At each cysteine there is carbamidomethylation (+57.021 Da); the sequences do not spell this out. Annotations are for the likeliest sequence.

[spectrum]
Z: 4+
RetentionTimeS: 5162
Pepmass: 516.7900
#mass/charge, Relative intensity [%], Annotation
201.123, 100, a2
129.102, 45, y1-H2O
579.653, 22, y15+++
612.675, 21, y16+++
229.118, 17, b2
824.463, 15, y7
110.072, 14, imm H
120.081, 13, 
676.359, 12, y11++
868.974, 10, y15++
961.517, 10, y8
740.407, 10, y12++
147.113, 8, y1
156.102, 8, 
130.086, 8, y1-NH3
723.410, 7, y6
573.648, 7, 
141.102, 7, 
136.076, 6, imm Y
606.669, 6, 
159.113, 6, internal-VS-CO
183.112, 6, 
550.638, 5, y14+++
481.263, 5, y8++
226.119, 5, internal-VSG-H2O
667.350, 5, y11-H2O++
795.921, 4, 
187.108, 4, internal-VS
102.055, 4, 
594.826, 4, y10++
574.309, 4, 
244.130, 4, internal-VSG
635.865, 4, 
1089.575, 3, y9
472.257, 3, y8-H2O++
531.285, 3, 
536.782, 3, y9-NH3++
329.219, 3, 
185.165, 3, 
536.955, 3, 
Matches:
1) DIVSGLKYVQHTYRTGVK, probability 90%
PTMs: none
Elemental formula: C93H150N26O27
Calculated mass: 2063.1164 Da
Precursor error: +7.0 ppm
Matched intensity: 82%
Protein match: Rho GDP-dissociation inhibitor 2 (ARHGDIB, P52566)
Protein's organism: Homo sapiens
Observed mass: 2063.131 Da
Residues the ladder does not order: D1-I2, G5-L6, Y13-V17

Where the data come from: This sample is of Homo sapiens origin. Sample conditions: material: peripheral blood mononuclear cells; treatment: inflammatory stimulation plus dexamethasone; extract: cytoplasmic proteins. Protease for the digest: trypsin. How were the ions fragmented? By HCD.